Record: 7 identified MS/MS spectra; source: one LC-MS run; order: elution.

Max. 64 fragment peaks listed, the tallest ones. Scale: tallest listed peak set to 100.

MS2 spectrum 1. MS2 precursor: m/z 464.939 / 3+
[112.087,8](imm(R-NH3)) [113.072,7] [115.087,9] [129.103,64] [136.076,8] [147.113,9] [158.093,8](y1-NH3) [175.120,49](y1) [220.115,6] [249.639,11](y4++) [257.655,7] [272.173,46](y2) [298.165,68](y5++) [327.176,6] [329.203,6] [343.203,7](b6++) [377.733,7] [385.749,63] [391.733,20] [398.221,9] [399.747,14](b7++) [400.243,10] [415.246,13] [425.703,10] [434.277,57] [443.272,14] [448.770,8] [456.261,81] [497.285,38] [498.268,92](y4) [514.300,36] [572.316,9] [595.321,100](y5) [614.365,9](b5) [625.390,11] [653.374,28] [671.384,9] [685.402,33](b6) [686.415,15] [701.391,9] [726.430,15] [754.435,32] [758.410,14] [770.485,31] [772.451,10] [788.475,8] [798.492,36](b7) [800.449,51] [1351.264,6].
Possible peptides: {"LSRKEALPPEPR": 0.99}

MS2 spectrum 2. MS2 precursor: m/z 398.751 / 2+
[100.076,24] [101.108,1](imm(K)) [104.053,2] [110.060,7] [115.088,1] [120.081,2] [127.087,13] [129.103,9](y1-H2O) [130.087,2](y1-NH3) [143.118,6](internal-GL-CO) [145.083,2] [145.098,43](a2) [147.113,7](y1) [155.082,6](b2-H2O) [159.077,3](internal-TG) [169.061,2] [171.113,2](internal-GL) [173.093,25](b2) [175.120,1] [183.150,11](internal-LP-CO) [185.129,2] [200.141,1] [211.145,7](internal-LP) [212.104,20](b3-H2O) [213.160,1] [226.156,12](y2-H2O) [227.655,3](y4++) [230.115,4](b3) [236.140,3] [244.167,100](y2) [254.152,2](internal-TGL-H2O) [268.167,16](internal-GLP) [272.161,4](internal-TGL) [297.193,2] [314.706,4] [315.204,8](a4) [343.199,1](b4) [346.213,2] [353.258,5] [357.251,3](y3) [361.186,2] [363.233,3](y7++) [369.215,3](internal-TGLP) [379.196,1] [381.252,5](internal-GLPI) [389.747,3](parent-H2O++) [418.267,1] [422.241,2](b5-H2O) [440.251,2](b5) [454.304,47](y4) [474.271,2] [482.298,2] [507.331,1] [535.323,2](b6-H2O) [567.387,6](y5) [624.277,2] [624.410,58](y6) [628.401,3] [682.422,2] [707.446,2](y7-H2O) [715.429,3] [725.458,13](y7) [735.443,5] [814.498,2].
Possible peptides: {"ATGLPIPK": 0.99}
From protein: Threonine synthase (SAMN02745219_00187, A0A1M6ALV0)
Residues: 461-468

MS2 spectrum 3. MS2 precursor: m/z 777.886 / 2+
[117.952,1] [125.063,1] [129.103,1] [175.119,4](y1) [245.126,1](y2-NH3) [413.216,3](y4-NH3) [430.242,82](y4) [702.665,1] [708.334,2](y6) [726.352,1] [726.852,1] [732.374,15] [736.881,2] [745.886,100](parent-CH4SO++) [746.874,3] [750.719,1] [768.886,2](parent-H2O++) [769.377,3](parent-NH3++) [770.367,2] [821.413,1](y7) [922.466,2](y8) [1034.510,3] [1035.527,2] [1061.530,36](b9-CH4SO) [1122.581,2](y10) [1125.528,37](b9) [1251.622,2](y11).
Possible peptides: {"M(ox)RESLTIYDPASR": 0.99}
From protein: 2-oxoglutarate ferredoxin oxidoreductase subunit alpha (SAMN02745219_02100, A0A1M6HUB1)
Residues: 182-194

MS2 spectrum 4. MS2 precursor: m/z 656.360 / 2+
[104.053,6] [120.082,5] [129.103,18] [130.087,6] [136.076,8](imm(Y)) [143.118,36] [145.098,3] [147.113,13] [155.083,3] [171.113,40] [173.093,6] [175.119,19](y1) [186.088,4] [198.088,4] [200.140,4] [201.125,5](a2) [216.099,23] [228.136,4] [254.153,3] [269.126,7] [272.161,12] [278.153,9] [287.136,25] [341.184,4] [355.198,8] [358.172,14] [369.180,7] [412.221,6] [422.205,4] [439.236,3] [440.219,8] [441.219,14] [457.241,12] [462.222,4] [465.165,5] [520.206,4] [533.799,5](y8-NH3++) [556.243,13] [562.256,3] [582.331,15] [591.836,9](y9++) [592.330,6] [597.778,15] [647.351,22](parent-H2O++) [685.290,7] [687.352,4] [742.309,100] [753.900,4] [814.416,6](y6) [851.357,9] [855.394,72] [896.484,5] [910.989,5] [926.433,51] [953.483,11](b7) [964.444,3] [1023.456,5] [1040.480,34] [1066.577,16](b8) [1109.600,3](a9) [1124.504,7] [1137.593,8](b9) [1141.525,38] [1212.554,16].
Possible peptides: {"EVLREYYLAR": 0.90}
From protein: Aldehyde:ferredoxin oxidoreductase (SAMN02745219_01158, A0A1M6EA87)
Residues: 609-618

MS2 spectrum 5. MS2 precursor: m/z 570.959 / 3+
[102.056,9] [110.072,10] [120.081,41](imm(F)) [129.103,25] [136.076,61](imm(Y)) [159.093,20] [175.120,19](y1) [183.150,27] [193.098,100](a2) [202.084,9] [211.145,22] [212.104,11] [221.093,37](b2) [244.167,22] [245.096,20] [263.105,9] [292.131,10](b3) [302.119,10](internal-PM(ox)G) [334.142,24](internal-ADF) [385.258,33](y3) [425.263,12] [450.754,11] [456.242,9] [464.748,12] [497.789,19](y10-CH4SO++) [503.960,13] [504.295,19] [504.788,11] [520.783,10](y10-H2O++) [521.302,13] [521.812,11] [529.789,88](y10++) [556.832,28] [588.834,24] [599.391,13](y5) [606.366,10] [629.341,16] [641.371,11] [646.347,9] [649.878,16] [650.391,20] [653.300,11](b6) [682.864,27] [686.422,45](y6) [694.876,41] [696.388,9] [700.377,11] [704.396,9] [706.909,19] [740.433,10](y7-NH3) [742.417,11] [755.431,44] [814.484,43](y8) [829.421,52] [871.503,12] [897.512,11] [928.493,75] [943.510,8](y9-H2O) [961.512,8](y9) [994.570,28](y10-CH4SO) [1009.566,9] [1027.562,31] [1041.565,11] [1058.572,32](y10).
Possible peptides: {"GYADFVPM(ox)GASTIPLR": 0.99}
From protein: Dissimilatory adenylylsulfate reductase beta subunit (SAMN02745219_03057, A0A1M6L4Y0)
Residues: 66-81

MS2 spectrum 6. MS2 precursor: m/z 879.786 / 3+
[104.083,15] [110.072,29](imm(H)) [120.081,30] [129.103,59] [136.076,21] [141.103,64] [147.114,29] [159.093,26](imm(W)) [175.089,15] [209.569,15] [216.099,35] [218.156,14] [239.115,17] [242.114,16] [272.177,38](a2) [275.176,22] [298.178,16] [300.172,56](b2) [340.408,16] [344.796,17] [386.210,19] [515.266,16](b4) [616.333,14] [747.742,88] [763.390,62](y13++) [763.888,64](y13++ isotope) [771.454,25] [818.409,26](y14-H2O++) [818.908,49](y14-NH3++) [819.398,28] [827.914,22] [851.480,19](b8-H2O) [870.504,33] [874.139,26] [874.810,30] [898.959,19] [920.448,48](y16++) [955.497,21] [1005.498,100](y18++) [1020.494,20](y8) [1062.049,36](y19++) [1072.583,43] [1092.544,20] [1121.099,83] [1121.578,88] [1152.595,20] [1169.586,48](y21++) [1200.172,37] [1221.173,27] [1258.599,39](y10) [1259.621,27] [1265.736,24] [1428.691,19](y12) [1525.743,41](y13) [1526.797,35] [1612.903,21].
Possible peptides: {"IWSQLGIADQPGLHTWESLSWGR": 0.90}
From protein: Methionine--tRNA ligase (metG, A0A1M6HVC8)
Residues: 469-491

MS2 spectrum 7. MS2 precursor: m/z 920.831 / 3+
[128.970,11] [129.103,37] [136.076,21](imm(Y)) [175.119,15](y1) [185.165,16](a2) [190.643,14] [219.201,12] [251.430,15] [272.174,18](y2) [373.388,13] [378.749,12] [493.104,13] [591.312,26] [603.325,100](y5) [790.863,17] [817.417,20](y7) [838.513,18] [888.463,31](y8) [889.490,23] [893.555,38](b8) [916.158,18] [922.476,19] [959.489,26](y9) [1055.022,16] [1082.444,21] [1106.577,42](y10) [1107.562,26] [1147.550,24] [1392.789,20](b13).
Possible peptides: {"VLPLRSNIPAMAEYVFAAVDPSFPR": 0.90}
From protein: Aconitase (SAMN02745219_01632, A0A1M6G4Z4)
Residues: 489-513

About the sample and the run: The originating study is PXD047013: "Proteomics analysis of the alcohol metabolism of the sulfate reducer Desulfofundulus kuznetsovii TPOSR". Source organism: Desulfofundulus sp. TPOSR. Sample details: strain: TPOSR (DSM 110707); genome: GCF_011393055.1; material: cells; treatment: lactate (20 mM) as electron donor; time: mid-exponential phase. Proteins were cut into peptides with trypsin. Fragmentation: HCD; instrument: Orbitrap Exploris 480.